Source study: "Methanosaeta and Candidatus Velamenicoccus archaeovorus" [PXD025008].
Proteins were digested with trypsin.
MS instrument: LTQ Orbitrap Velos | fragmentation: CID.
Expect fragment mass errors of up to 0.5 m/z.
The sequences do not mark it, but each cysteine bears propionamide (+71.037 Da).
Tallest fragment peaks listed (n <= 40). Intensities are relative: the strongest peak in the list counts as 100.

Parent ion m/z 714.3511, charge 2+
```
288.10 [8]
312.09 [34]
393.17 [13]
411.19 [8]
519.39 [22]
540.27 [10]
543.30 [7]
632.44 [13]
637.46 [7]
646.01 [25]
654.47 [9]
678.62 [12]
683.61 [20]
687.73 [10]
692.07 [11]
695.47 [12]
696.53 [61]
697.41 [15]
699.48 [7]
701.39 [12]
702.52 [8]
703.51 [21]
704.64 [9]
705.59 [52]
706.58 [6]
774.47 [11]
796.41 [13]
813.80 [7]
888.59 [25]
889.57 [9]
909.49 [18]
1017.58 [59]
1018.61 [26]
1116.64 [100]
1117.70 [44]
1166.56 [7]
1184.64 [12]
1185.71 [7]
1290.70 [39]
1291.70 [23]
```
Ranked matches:
1. HCVENAALSTSPK [0.99]
Chemical formula: C59H98N18O21S | Theoretical neutral mass: 1426.6875 Da | Share of listed intensity explained: 75% | Bond coverage: 9 of 12 | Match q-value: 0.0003 | Observed mass: 1426.688 Da
Annotation:
```
288.10 [8] (none)
312.09 [34] (b2)
393.17 [13] (b3-18)
411.19 [8] (b3)
519.39 [22] (y5)
540.27 [10] (b4)
543.30 [7] (none)
632.44 [13] (y6)
637.46 [7] (none)
646.01 [25] (y12^2)
654.47 [9] (b5)
678.62 [12] (none)
683.61 [20] (none)
687.73 [10] (none)
692.07 [11] (none)
695.47 [12] (none)
696.53 [61] (none)
697.41 [15] (none)
699.48 [7] (none)
701.39 [12] (none)
702.52 [8] (none)
703.51 [21] (y7)
704.64 [9] (y7+i)
705.59 [52] (parent-18^2)
706.58 [6] (none)
774.47 [11] (y8)
796.41 [13] (b7)
813.80 [7] (none)
888.59 [25] (y9)
889.57 [9] (y9+i)
909.49 [18] (b8)
1017.58 [59] (y10)
1018.61 [26] (y10+i)
1116.64 [100] (y11)
1117.70 [44] (y11+i)
1166.56 [7] (b11-18)
1184.64 [12] (b11)
1185.71 [7] (b11+i)
1290.70 [39] (y12)
1291.70 [23] (y12+i)
```